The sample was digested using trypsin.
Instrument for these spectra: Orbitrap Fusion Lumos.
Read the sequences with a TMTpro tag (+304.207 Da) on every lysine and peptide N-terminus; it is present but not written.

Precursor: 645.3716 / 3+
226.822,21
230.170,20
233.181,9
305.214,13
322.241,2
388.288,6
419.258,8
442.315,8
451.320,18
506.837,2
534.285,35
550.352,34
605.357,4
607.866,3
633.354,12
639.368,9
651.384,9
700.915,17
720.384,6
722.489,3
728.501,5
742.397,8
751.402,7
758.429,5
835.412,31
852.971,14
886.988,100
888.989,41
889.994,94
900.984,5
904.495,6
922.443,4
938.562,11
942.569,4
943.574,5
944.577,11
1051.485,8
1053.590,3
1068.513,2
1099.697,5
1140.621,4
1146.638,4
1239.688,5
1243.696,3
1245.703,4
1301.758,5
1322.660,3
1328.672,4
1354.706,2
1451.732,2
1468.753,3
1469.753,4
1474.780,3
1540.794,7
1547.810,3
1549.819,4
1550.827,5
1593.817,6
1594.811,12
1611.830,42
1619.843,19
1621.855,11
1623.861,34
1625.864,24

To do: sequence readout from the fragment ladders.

A precursor at m/z 645.3716 with charge 3+ means a neutral mass of 1933.093 Da.

y series read C-terminus first; origin at water plus a proton (19.018):
y1 451.320: +432.302 = K(+304.21)
y ion 1099.697: +648.377 = a stretch that the mass alone does not identify
y ion 1301.758: +202.061 = a gap, perhaps A + M, or C + V, or D + S
Taking the last y ion from MH+ leaves 632.34 = a stretch that the mass alone does not identify

Beginning at a proton (1.007), read the b ions from the N-terminus:
b1 419.258: +418.251 = N with the terminal +304.21
b2 534.285: +115.027 = D
b3 633.354: +99.069 = V
b4 720.384: +87.030 = S
b5 835.412: +115.028 = D
b6 922.443: +87.031 = S
b7 1051.485: +129.042 = E
From: last b ion; to: whole peptide (MH+ - H2O); difference: 864.60 = tentatively K(+304.21) + K(+304.21)

The complement of y 451.320 lies 432.30 from b 1051.485: K(+304.21)

Match = NDVSDSEKK, mass (calc.) = 1933.094 Da.

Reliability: confident
Peak identities: 534.285 (b2), 550.352 (y4++), 835.412 (b5), 451.320 (y1), 700.915 (y7++), 305.214 (whole tag), 633.354 (b3), 639.368 (prec-H2O+++), 651.384 (y6++), 742.397 (b8++), 442.315 (y2++), 419.258 (b1), 1051.485 (b7), 720.384 (b4), 758.429 (y8++), 1301.758 (y6), 1099.697 (y4), 605.357 (a3), 922.443 (b6), 607.866 (y5++), 506.837 (y3++)